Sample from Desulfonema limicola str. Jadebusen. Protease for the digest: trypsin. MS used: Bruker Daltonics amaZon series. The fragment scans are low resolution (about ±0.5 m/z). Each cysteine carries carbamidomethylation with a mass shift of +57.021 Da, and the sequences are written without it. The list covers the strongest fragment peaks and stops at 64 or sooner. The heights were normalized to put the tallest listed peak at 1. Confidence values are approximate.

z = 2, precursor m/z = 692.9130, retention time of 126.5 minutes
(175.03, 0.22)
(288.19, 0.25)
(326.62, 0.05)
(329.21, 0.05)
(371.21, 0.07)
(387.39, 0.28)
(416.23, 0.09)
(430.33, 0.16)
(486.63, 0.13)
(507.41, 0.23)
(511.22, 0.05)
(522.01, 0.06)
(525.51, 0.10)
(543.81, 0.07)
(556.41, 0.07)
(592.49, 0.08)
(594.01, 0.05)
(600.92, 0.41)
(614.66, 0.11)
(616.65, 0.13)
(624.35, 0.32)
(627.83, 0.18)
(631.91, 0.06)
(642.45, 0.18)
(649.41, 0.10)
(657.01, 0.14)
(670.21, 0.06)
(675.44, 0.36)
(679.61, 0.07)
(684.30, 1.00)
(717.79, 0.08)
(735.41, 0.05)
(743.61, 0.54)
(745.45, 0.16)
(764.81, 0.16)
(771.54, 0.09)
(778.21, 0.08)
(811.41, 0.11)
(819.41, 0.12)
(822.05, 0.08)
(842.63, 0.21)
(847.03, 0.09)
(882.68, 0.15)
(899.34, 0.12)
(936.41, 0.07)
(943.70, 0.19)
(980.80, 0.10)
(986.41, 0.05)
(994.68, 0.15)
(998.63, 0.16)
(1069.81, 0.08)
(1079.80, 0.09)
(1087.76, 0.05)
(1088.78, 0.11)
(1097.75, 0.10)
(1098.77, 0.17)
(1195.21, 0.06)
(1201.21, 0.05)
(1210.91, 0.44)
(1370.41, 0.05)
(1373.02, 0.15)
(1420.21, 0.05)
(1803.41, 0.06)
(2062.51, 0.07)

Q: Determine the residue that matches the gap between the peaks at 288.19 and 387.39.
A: It works out to 99.20, which fits valine (V) (residue mass 99.07).

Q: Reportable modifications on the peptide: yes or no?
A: The answer is no.

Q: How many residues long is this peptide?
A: 13 residues in total.

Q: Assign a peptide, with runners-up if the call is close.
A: ALLGSTVEQVVLR (confident)

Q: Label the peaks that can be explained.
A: 288.19 [y2]; 387.39 [y3]; 486.63 [y4]; 614.66 [y5]; 743.61 [y6]; 842.63 [y7]; 943.70 [y8]; 1087.76 [y10]; 600.92 [y11^2]; 642.45 [b7]; 771.54 [b8]; 998.63 [b10]; 1097.75 [b11]; 1210.91 [b12]; 525.51 [b6-H2O]; 624.35 [b7-H2O]; 980.80 [b10-H2O]; 1079.80 [b11-H2O]; 1069.81 [y10-H2O or a11]; 684.30 [prec-H2O^2]

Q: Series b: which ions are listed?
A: b7, b8, b10, b11 and b12.